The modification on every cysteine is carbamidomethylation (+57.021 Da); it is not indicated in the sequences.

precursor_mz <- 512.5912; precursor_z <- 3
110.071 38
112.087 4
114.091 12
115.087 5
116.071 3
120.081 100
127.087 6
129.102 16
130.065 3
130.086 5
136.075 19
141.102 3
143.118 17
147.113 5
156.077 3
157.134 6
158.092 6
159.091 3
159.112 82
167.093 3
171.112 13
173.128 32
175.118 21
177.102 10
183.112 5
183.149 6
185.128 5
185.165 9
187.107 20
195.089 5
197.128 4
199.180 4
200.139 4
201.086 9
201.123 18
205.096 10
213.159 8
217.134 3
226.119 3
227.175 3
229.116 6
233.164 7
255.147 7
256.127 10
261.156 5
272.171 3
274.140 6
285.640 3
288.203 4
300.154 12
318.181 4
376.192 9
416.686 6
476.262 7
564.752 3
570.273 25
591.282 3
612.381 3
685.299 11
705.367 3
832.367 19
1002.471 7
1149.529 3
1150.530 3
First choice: SVSLFGIFDGHGGSR
ID confidence: 99%
Not ruled out: n/a
Mods: none | Elemental formula: C68H102N20O21 | Mass error: -0.7 ppm | Explained intensity: 70% | Backbone bonds with an ion: 9 of 14 | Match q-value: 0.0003 | Order taken from the database: S1-V2, G6-I7, G10-H11, G12-S14
Peak identities: 110.071: imm H, 112.087: imm R-NH3, 120.081: imm F, 143.118: internal GI-CO, 158.092: y1-NH3, 159.112: a2, 167.093: internal GH-CO, 171.112: internal GI, 173.128: internal SL-CO, 175.118: y1, 177.102: internal FG-CO, 183.112: internal SL-H2O, 187.107: b2, 195.089: internal GH, 201.123: internal SL, 205.096: internal FG, 256.127: b3-H2O, 274.140: b3, 285.640: y6^2, 318.181: internal LFG, 376.192: y4, 416.686: y8^2, 570.273: y6, 685.299: y7, 832.367: y8, 1002.471: y10, 1149.529: y11, 1150.530: y11+i

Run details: The protease here was trypsin. Precursor fragmentation: HCD.